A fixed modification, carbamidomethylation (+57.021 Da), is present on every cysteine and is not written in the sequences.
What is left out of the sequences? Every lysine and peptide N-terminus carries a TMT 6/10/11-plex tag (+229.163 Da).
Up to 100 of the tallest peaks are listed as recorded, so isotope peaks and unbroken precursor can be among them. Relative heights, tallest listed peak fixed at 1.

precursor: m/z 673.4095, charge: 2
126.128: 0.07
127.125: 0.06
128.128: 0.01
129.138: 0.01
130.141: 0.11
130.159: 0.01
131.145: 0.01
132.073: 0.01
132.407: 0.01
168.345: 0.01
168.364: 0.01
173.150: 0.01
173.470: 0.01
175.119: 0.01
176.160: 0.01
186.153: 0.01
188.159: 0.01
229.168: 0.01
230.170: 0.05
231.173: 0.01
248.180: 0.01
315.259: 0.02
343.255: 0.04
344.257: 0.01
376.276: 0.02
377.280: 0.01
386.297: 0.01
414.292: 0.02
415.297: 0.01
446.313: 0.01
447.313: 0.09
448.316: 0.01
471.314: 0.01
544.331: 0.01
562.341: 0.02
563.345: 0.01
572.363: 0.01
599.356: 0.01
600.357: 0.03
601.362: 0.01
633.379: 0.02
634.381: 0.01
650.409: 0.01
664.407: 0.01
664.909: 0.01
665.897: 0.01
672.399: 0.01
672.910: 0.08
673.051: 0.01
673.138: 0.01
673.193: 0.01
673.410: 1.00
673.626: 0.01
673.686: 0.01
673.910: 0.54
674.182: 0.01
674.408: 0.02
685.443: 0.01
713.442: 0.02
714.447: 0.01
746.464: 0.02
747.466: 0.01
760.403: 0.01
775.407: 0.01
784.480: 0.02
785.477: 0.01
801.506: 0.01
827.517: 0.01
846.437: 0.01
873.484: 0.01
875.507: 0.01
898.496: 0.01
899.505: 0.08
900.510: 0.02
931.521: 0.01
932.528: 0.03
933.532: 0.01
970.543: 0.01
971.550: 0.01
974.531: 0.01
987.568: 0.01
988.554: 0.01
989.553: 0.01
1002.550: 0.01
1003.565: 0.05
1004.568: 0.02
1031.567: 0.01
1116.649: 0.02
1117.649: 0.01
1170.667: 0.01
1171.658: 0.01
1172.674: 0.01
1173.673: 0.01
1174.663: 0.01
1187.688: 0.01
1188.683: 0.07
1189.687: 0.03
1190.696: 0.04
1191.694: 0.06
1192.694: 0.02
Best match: LAGELADAK 0.99
PTMs: only the fixed ones
Formula: C54[13C]8H106N12[15N]2O18
Calculated monoisotopic mass: 1344.8019 Da
Explained intensity: 84%
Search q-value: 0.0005
Residues whose order the peaks leave open: none
Matched peaks:
673.410 parent^2
673.910 parent^2 iso1
130.141 reporter ion
447.313 y2
899.505 b7
126.128 reporter ion
127.125 reporter ion
230.170 intact tag
1003.565 y8
343.255 b1
600.357 b4
932.528 y7
900.510 b7 iso1
414.292 b2
713.442 b5
746.464 y5
633.379 y4
315.259 a1
562.341 y3
1004.568 y8 iso1
784.480 b6
674.408 parent^2 iso2
376.276 y1
664.407 parent-H2O^2
448.316 y2 iso1
471.314 b3
970.543 b8
933.532 y7 iso1
664.909 parent-H2O^2 iso1
572.363 a4
601.362 b4 iso1
875.507 y6
634.381 y4 iso1
714.447 b5 iso1
747.466 y5 iso1
386.297 a2
785.477 b6 iso1
129.138 reporter ion
685.443 a5
971.550 b8 iso1
344.257 b1 iso1
128.128 reporter ion
131.145 reporter ion
415.297 b2 iso1
231.173 intact tag iso1
563.345 y3 iso1
377.280 y1 iso1
544.331 y3-H2O

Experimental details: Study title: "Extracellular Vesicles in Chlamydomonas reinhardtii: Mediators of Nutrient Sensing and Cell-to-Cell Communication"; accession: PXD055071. Taxon: Chlamydomonas reinhardtii. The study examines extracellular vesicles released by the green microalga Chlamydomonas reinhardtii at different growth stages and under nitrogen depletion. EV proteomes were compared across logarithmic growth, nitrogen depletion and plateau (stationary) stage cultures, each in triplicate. Cleaved with trypsin. Fragmentation: HCD; instrument: Orbitrap Fusion.